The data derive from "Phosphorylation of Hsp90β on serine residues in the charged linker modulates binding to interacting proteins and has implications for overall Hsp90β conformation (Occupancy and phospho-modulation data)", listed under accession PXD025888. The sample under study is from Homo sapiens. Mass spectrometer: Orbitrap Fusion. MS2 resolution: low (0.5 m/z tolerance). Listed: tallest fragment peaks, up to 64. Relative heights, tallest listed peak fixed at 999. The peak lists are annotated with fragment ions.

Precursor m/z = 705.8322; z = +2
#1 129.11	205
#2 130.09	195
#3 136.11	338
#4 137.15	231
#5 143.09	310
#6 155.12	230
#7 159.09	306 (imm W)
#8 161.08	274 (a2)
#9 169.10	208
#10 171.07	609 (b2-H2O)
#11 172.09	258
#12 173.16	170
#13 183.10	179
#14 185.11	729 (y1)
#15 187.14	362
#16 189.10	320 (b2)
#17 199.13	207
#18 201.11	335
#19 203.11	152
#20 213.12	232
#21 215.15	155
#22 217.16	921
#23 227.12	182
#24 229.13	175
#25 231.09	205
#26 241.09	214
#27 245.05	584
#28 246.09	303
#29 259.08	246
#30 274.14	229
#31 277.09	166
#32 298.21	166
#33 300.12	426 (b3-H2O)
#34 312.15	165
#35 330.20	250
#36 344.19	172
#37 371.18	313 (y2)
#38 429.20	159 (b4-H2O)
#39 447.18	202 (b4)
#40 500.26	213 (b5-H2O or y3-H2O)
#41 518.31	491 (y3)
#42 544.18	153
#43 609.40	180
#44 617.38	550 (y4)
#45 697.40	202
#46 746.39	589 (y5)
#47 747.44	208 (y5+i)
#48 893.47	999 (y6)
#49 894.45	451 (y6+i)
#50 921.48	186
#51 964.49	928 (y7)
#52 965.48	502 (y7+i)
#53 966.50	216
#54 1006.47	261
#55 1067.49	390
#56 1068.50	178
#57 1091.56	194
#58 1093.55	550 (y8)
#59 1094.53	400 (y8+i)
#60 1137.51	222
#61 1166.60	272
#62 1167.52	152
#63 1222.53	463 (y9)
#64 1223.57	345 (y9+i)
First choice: STEEAFEVFWR[Label:13C(6)15N(4)]
Match probability: 0.99
Lower-ranked matches: none close
Chemical formula: C59[13C]6H89N11[15N]4O20; Monoisotopic mass: 1409.6491 Da; Intensity explained: 49%; Backbone bonds with an ion: 9 of 10; Taxon: Homo sapiens